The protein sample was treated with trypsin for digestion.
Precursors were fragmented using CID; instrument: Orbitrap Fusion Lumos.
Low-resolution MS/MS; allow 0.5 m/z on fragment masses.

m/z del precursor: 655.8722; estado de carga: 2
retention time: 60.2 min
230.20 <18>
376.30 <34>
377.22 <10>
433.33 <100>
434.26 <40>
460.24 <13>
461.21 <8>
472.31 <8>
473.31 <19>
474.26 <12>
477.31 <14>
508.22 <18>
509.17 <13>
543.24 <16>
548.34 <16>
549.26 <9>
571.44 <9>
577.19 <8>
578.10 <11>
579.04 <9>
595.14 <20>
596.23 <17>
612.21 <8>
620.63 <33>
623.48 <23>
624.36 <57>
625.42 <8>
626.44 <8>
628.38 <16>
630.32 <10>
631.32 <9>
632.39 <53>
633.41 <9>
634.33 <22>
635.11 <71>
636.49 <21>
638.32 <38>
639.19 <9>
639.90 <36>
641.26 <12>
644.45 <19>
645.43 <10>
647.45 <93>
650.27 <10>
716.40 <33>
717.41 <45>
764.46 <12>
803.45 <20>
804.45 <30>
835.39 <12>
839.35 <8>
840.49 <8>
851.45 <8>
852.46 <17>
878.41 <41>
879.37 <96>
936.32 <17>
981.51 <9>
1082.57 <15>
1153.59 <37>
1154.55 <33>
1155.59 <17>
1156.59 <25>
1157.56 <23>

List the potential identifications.
(tmt)-IEYQDGK(tmt) (good, 95%)

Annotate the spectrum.
376.30 y1, 377.22 y1 13C, 433.33 y2, 434.26 y2 13C, 472.31 b2, 548.34 y3, 635.11 b3, 839.35 y5, 878.41 b5

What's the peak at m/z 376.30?
The ion y1 accounts for m/z 376.30: the last residue (K), charge 1+.

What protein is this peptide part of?
Suppressor of cytokine signaling 2 (SOCS2, O14508), residues 97 to 103.